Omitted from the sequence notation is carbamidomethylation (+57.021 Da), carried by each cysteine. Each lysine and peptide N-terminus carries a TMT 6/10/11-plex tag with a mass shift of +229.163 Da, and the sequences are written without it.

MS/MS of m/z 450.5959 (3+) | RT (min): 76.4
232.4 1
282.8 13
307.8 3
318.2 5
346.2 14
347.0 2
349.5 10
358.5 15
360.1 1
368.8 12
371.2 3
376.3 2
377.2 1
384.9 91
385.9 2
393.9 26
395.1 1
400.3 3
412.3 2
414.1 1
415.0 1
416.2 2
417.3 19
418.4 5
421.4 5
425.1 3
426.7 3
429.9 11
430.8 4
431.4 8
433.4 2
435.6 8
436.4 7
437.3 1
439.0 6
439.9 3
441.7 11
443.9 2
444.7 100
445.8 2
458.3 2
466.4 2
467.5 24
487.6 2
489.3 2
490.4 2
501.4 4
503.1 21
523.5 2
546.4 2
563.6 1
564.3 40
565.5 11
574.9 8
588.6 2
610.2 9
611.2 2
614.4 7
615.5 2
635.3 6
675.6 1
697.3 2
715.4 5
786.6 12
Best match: TAVLTAFANGR (confidence 99%)
Mods: only the fixed ones
Theoretical neutral mass: 1348.7666 Da
Measured neutral mass: 1348.766 Da
Interpreted peaks:
- y_5 2+, 282.8
- y_6 2+, 318.2
- y_3, 346.2
- b_5-H2O 2+, 349.5
- b_5 2+, 358.5
- y_7 2+, 368.8
- b_6-H2O 2+, 384.9
- b_6 2+, 393.9
- y_4, 417.3
- y_4 M+1, 418.4
- precursor-H2O 3+, 444.7
- b_7 2+, 467.5
- b_8 2+, 503.1
- y_5, 564.3
- b_4, 614.4
- b_4 M+1, 615.5
- y_6, 635.3
- b_5, 715.4
- b_6, 786.6

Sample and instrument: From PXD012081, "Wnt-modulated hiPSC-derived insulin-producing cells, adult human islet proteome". Organism: Homo sapiens. The study tests whether modulating Wnt signalling (WNT3A, WNT4, WNT5A, WNT5B, WNT5A plus WNT5B, or the tankyrase inhibitor G007-LK) helps hiPSC-derived stage 7 insulin-producing cells mature toward adult human islets. Cells from three hiPSC lines at stages S6, S7 day 7, S7 day 14 and Wnt-modulated S7 cells, together with pooled adult human islets, were compared by TMT 11-plex global proteomics. Each LC-MS run is one basic-pH fraction of a multiplexed pool, so each run holds all conditions. Sample details: run type: fraction series; material: hiPSC-derived pancreatic endocrine cells and adult pancreatic islets (mixed in TMT pool); extract: basic pH reversed-phase peptide fraction. Cleaved with trypsin. Precursors were fragmented using CID; instrument: Orbitrap Fusion. The fragment scans are low resolution (about ±0.5 m/z).